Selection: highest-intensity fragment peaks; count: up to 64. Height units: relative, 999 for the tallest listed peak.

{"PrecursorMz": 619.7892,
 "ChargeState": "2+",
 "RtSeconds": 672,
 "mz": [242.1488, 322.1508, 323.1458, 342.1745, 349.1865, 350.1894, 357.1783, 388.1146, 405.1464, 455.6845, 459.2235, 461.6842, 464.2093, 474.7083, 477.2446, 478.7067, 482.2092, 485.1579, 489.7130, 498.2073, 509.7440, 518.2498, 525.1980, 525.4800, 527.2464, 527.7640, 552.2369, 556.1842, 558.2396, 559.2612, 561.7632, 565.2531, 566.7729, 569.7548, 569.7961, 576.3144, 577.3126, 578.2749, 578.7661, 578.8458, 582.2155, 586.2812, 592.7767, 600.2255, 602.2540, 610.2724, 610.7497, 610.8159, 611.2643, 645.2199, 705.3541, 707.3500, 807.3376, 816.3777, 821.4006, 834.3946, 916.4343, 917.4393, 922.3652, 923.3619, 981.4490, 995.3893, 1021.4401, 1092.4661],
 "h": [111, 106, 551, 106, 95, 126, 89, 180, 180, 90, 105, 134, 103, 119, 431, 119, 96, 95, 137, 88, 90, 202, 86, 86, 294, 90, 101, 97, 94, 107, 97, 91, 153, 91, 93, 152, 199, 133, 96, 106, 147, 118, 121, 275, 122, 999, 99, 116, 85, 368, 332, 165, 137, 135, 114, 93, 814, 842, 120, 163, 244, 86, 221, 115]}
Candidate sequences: {"(cam)-GAHPSGGADDVAK": 0.30, "GAH(cam)PSGGADDVAK": 0.05}
Observed mass: 1237.564 Da
Labelled peaks (first sequence):
322.15  internal HPS
323.15  b3
461.68  b10 2+
518.25  y11-H2O 2+
527.25  y11 2+
807.34  b9
916.43  y10
917.44  y10 13C
922.37  b10
1021.44  b11
1092.47  b12

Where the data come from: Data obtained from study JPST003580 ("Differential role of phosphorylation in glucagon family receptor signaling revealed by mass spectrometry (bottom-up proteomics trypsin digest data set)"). The material is from Homo sapiens. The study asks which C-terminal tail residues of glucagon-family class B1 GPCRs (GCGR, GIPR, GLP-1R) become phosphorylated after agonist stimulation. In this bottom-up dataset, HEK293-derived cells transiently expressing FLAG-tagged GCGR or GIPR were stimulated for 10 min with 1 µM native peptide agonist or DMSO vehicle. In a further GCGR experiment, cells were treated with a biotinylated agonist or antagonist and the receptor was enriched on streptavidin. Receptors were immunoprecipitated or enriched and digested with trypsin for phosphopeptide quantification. Sample details: strain: FreeStyle 293-F; material: cells; treatment: vehicle (DMSO); time: 10 min. The digest was prepared with trypsin.